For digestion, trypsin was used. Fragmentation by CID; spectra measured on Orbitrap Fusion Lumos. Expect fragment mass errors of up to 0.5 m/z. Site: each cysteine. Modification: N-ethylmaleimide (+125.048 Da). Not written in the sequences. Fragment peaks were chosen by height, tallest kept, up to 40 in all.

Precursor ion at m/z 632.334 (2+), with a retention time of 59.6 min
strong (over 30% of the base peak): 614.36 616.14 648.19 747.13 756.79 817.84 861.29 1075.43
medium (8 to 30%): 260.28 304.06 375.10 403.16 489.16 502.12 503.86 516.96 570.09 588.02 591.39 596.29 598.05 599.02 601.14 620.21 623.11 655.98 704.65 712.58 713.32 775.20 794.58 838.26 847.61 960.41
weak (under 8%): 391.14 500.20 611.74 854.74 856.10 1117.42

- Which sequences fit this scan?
    TSDVNVGSLMLK, 0.99

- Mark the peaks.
  260.28 is y2, 304.06 is b3, 375.10 is a4, 391.14 is y3, 403.16 is b4, 489.16 is a5, 500.20 is b5-NH3, 516.96 is b5, 591.39 is y5, 598.05 is b6-H2O, 599.02 is b6-NH3, 616.14 is b6, 623.11 is prec-H2O²⁺, 648.19 is y6, 747.13 is y7, 856.10 is b9-NH3, 861.29 is y8, 960.41 is y9, 1075.43 is y10, 1117.42 is b11

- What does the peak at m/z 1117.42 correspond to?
  Ion: b11. m/z: 1117.42. Corresponds to the first 11 residues (TSDVNVGSLML), charge 1+.

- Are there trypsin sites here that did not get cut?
  No.